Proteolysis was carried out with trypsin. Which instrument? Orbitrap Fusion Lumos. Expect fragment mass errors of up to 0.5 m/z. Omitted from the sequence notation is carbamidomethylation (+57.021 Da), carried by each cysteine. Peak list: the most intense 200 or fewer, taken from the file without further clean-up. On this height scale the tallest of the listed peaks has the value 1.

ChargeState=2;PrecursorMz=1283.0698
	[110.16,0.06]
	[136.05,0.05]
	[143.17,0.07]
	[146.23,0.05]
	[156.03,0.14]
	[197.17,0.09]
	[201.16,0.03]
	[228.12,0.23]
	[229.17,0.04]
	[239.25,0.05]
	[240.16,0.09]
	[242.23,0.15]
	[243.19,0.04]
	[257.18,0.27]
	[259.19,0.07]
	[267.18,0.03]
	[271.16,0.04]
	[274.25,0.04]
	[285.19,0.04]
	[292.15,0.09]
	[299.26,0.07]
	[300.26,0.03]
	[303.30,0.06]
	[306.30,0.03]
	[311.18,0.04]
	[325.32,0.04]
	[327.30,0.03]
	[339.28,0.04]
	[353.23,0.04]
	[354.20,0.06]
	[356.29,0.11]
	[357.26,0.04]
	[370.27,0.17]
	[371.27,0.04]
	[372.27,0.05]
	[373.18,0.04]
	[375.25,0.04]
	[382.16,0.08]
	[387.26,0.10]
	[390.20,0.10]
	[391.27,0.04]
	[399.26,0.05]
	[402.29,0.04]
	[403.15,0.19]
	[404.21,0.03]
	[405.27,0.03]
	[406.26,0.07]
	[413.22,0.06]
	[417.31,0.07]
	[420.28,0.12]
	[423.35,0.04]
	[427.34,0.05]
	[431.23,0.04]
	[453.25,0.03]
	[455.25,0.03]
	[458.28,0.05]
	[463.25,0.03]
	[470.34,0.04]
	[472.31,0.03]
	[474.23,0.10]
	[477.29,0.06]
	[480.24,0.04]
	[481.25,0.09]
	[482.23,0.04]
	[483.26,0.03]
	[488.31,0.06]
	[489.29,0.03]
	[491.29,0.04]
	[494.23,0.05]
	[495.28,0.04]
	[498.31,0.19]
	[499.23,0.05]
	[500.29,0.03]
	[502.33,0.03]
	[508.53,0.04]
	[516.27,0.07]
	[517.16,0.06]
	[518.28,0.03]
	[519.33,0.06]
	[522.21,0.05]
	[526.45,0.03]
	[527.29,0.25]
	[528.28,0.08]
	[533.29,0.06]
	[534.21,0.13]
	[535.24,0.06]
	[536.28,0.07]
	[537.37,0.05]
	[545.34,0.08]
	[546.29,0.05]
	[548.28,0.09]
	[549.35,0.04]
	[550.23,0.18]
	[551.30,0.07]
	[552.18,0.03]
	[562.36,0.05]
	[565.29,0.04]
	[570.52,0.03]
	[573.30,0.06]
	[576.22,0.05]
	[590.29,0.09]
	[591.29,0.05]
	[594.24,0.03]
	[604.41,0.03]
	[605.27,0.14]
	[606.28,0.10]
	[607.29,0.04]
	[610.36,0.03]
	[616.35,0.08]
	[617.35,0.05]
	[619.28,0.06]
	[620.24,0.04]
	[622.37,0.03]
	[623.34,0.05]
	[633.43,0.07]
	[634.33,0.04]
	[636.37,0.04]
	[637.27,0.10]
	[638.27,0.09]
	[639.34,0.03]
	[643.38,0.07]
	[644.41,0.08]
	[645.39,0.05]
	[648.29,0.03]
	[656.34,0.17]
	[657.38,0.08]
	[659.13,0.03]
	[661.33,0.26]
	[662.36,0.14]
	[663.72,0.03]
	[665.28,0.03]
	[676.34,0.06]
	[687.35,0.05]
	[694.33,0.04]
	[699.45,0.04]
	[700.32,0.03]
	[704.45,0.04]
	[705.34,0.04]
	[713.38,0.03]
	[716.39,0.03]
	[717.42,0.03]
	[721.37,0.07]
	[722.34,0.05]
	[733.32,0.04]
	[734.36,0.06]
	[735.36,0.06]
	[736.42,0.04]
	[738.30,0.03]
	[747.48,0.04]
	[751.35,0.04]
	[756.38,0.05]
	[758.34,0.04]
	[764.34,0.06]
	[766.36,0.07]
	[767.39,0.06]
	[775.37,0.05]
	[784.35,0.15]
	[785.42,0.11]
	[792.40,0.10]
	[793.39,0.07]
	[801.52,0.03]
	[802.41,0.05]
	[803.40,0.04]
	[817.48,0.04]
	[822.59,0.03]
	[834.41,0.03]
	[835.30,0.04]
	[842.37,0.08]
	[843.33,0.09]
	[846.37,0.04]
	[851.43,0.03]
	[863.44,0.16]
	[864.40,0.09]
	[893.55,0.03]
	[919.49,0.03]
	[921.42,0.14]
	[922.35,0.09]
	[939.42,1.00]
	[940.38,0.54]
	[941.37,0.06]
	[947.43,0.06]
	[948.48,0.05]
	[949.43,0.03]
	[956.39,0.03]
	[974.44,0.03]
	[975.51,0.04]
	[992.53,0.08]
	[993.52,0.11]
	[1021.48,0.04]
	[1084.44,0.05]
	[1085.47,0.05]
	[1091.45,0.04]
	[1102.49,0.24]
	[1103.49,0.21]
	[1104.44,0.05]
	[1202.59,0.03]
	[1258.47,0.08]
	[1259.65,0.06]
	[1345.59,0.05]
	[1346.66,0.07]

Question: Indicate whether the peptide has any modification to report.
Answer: The answer is no.

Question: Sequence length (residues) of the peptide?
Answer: Number of residues: 23.

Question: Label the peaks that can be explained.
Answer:
156.03 y1 +H
390.20 y3 +SF
527.29 y4 +H
656.34 y5 +E
842.37 y7 +GE
939.42 y8 +P
1102.49 y9 +Y
1258.47 y11 +GV
1345.59 y12 +S
143.17 b2 +AA
242.23 b3 +V
370.27 b4 +Q
498.31 b5 +Q
661.33 b6 +Y
792.40 b7 +M
863.44 b8 +A
992.53 b9 +E
285.19 y2-H2O
921.42 y8-H2O
353.23 b4-NH3
481.25 b5-NH3
643.38 b6-H2O
644.41 b6-NH3
775.37 b7-NH3
974.44 b9-H2O
975.51 b9-NH3
1202.59 b11-H2O
1346.66 b13-H2O
470.34 a5
110.16 immonium H
136.05 immonium Y
371.27 b4 isotope
482.23 b5-NH3 isotope
499.23 b5 isotope
528.28 y4 isotope
657.38 y5 isotope
662.36 b6 isotope
864.40 b8 isotope
922.35 y8-H2O isotope
940.38 y8 isotope
1103.49 y9 isotope
1259.65 y11 isotope

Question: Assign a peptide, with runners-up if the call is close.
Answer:
1. AAVQQYMAEVESGVYPGEEHSFH - 0.99

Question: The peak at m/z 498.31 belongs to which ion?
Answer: You are looking at b5 at m/z 498.31, which corresponds to the first 5 residues (AAVQQ), charge 1+.

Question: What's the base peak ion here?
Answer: The peak at m/z 939.42 is the ion y8, which here means the last 8 residues (PGEEHSFH), charge 1+.